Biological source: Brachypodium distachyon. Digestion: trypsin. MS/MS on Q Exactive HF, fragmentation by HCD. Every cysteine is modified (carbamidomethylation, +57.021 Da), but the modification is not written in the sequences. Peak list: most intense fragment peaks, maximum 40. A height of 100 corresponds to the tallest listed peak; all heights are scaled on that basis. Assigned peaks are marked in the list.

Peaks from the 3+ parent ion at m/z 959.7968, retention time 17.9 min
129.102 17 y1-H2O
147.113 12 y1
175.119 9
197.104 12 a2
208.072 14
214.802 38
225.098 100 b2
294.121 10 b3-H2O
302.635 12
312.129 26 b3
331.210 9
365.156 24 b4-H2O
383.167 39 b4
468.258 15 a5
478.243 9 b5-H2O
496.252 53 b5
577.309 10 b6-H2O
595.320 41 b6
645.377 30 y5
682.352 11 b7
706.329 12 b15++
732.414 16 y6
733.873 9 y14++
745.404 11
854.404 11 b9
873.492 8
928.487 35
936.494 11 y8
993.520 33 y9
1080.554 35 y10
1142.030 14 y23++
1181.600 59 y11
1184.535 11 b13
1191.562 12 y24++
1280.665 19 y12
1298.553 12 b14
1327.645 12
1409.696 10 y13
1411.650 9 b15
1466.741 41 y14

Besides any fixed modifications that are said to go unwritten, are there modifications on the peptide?
No, none.

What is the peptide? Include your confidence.
SHSAIVSGDGSGENIGEVTSGGFSPCLKK
Estimated confidence: 0.99

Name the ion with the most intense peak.
The signal at m/z 225.098 corresponds to b2, namely the first 2 residues (SH), charge 1+.

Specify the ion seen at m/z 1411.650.
The annotation at m/z 1411.650 is b15, which stands for the first 15 residues (SHSAIVSGDGSGENI), charge 1+.

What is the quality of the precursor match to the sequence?
Error in ppm: +2.6 (calculated m/z 959.7943).